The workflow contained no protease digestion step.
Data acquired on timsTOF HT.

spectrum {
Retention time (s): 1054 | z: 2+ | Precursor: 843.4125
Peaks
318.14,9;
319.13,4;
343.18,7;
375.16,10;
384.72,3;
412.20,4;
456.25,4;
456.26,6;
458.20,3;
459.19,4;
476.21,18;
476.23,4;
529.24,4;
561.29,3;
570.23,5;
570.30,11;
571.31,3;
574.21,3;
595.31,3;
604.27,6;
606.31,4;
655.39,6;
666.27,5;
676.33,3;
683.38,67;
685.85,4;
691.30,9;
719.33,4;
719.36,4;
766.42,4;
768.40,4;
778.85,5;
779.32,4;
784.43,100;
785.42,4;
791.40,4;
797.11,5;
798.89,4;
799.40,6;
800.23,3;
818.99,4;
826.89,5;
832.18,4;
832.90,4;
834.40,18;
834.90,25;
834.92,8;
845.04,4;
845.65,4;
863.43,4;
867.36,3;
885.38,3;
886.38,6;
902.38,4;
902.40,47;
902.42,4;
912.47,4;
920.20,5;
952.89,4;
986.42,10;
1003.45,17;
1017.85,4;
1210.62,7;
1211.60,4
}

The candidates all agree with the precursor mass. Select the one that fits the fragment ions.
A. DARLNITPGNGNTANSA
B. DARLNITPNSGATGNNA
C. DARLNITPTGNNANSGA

Option B, DARLNITPNSGATGNNA.

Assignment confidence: 99%
Peak identities: 318.14 (y3+), 375.16 (y4+), 476.21 (y5+), 604.27 (y7+), 691.30 (y8+), 902.40 (y10+), 1003.45 (y11+), 456.25 (b4+), 570.30 (b5+), 683.38 (b6+), 784.43 (b7+), 1210.62 (b12+), 798.89 (b16++), 458.20 (y5-H2O+), 459.19 (y5-NH3+), 529.24 (y6-H2O+), 885.38 (y10-NH3+), 986.42 (y11-NH3+), 766.42 (b7-H2O+), 561.29 (b11-H2O++), 676.33 (b14-NH3++), 655.39 (a6+), 834.40 (parent-H2O++), 834.90 (parent-NH3++), 799.40 (b16++ iso1)